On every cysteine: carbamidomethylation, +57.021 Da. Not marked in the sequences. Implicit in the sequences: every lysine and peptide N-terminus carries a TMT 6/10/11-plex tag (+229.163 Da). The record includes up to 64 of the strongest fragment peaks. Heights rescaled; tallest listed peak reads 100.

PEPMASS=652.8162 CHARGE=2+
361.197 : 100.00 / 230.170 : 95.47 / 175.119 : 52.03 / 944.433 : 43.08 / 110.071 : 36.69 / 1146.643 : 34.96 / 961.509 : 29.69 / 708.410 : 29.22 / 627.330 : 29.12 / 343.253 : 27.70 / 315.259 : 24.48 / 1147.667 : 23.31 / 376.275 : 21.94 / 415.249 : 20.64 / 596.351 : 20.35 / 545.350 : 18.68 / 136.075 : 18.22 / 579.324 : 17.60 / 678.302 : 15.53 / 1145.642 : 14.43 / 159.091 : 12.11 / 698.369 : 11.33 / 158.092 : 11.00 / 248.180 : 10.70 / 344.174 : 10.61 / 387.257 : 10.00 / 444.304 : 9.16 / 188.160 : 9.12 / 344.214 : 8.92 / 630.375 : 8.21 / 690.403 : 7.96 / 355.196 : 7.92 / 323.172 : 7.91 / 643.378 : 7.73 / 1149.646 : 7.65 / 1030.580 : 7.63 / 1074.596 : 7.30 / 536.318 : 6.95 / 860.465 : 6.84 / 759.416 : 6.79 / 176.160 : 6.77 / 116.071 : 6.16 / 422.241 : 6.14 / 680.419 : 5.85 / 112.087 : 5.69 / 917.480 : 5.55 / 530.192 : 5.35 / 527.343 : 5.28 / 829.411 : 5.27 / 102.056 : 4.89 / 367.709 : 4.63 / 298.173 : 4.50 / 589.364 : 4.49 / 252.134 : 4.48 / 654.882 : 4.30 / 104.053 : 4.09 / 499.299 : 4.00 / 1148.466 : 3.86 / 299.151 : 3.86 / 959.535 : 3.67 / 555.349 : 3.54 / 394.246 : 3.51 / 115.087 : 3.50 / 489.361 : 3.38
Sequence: GGAPDAMDWR
Reliability: almost certain, 99%
Molecular formula: C53[13C]4H86N15[15N]O17S | Error: -0.3 ppm | Matched intensity: 46% | Observed mass: 1303.618 Da | Residues the ladder does not order: G1-G2, P4-D5
Identified fragments: 175.12 y1, 361.20 y2, 678.30 y5, 344.21 b2, 415.25 b3, 627.33 b5, 698.37 b6, 829.41 b7, 944.43 b8, 158.09 y1-NH3, 344.17 y2-NH3, 387.26 a3, 530.19 PDAMD internal, 104.05 imm. M, 112.09 imm. R-NH3, 159.09 imm. W, 230.17 cleaved tag

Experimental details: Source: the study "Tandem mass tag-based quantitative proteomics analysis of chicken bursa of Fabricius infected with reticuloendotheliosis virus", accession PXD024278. Source organism: Gallus gallus. Conditions of this sample: strain: specific-pathogen-free chicken; material: bursa of Fabricius; fraction: 5. The proteins had been digested by trypsin. The fragmentation method was HCD, and the measurements were made on Q Exactive Plus.